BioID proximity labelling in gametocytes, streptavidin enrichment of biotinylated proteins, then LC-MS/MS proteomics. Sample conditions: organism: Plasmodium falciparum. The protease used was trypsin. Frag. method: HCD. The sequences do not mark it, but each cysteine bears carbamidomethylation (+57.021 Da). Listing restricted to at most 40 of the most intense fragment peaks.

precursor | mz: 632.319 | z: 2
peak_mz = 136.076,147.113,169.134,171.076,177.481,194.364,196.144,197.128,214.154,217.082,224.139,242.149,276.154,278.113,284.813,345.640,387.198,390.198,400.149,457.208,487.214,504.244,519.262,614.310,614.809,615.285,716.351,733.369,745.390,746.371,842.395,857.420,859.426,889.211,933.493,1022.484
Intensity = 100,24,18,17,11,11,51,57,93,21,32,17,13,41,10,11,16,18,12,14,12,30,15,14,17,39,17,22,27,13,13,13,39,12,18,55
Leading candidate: QIYNIQNNEK
Estimated confidence: near certain, 99%
Could also be: none found
Chemical formula: C54H86N16O19 | Monoisotopic mass: 1262.6255 Da | Explained intensity: 63% | Observed mass: 1262.623 Da | Residues the ladder does not order: Q1-I2, I5-Q6
Peak identities: 147.113 = y1, 276.154 = y2, 390.198 = y3, 504.244 = y4, 745.390 = y6, 859.426 = y7, 1022.484 = y8, 242.149 = b2, 519.262 = b4, 487.214 = y4-17, 615.285 = y5-17, 842.395 = y7-17, 224.139 = b2-18, 387.198 = b3-18, 857.420 = b7-17, 214.154 = a2, 278.113 = internal YN, 136.076 = imm Y